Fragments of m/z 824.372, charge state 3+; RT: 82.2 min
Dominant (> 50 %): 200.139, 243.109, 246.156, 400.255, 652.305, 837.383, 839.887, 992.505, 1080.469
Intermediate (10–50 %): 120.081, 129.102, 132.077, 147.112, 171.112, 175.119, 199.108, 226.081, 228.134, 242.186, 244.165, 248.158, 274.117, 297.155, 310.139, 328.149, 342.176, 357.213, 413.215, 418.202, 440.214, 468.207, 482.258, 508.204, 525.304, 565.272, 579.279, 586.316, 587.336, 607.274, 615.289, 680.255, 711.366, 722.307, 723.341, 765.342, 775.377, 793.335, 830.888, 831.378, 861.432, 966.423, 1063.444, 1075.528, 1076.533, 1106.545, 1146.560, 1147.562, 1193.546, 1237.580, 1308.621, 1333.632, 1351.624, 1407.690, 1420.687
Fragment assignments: {"y1 +R": 175.119, "y2 +A": 246.156, "y4 +GD": 418.202, "y5 +F": 565.272, "y6 +S": 652.305, "y7 +A": 723.341, "y8 +N": 837.383, "y9 +E": 966.423, "y10 +N": 1080.469, "y11 +L": 1193.546, "y13 +GT": 1351.624, "y16²⁺ +PTE": 839.887, "b2 +IK": 242.186, "b3 +D": 357.213, "b4 +C[Trioxidation]": 508.204, "b5 +V": 607.274, "b6 +D": 722.307, "b7 +A": 793.335, "y10-NH3": 1063.444, "y16-H2O²⁺": 830.888, "y16-NH3²⁺": 831.378, "a5": 579.279, "a7": 765.342, "internal-PT-CO": 171.112, "internal-PT": 199.108, "internal-LN-CO": 200.139, "internal-LN": 228.134, "internal-PTE-H2O": 310.139, "internal-PTE": 328.149, "imm(F)": 120.081}
Call: IKDC[Trioxidation]VDAPTEGTLNENASFGDAR (0.90)
Calculated monoisotopic mass: 2470.0918 Da
Explained intensity: 52%
Backbone bonds with an ion: 17 of 22
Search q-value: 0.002
Protein match: Large neutral amino acids transporter small subunit 3 (Slc43a1, Q8BSM7)
Protein positions: 381-403
Residues the ladder does not order: I1-K2, P8-E10, G11-T12, G20-D21

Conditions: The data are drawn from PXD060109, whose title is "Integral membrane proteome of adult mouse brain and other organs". Source species: Mus musculus. Experimental condition: genotype: wild type; material: spleen; extract: integral membrane fraction (carbonate-extracted); time: adult. Peptides were generated by digestion with trypsin.